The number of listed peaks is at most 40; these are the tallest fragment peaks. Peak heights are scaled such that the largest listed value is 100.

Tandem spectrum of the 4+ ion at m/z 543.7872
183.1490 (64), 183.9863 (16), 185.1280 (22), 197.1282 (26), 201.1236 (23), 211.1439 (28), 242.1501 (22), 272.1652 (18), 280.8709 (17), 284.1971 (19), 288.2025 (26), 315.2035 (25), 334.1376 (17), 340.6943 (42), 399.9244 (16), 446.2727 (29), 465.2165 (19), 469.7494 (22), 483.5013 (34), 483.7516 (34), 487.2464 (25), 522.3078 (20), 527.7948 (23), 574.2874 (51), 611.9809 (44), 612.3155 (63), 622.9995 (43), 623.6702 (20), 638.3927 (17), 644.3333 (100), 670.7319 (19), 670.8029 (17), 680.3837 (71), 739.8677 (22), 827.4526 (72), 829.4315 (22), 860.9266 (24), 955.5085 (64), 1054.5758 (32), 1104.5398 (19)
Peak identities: 644.3333 y16 3+ | 827.4526 y7 | 680.3837 y6 | 183.1490 internal-IP-CO | 955.5085 y8 | 612.3155 y15 3+ M+1 | 574.2874 y14 3+ | 611.9809 y15 3+ | 340.6943 y6 2+ | 483.5013 y16 4+ | 483.7516 y16 4+ M+1 | 1054.5758 y9 | 446.2727 y4 | 211.1439 internal-IP | 288.2025 y2 | 860.9266 y14 2+ | 527.7948 y9 2+ | 242.1501 b3 | 469.7494 y8-NH3 2+ | 272.1652 y5 2+
Suggested sequence: AGIPLKDM[+15.9949]EFVQFHPTGLR - 0.99
Theoretical neutral mass: 2171.1197 Da
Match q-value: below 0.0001
Protein match: succinate dehydrogenase (CT2042, Q8KAV9)
Residues whose order the peaks leave open: A1-I3, K6-F10, T16-G17, L18-R19

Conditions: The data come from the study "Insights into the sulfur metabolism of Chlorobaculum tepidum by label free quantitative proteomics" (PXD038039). The biological material was derived from Chlorobaculum tepidum TLS. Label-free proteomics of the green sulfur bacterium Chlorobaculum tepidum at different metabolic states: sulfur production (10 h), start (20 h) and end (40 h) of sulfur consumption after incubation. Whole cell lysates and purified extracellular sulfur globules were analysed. The sample: material: whole cell lysate; time: 40 hours post incubation. Proteins were digested with trypsin. Fragmentation = HCD.